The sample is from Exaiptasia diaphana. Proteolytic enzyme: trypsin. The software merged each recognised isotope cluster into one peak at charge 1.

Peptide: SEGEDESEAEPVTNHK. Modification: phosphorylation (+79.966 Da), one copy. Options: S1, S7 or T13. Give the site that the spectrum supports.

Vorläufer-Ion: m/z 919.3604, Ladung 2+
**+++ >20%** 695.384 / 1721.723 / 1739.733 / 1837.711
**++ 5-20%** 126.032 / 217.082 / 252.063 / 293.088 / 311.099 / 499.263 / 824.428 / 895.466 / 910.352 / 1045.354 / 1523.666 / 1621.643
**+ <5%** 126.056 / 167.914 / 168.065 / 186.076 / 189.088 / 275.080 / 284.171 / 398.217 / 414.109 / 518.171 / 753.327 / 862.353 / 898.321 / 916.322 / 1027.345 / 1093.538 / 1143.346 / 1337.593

S7 carries the modification: SEGEDES[+79.9663]EAEPVTNHK. With the modification on S7 there is a fit to b2 at 217.082, b5 at 518.171 and y14 at 1621.643; with it on S1 there is not. S7 fits y4 at 499.263, y6 at 695.384 and y7 at 824.428; the alternative, T13, fails to.

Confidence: near certain, 99%
Assignments: a2 = 189.088; b2 = 217.082; y2 = 284.171; y3 = 398.217; y4 = 499.263; b5 = 518.171; y6 = 695.384; y7 = 824.428; y8 = 895.466; parent-H2O(2+) = 910.352; b9-H3PO4 = 916.322; b10-H3PO4 = 1045.354; y10-H3PO4 = 1093.538; b10 = 1143.346; y12-H3PO4 = 1337.593; y14-H3PO4 = 1523.666; y14 = 1621.643; parent = 1837.711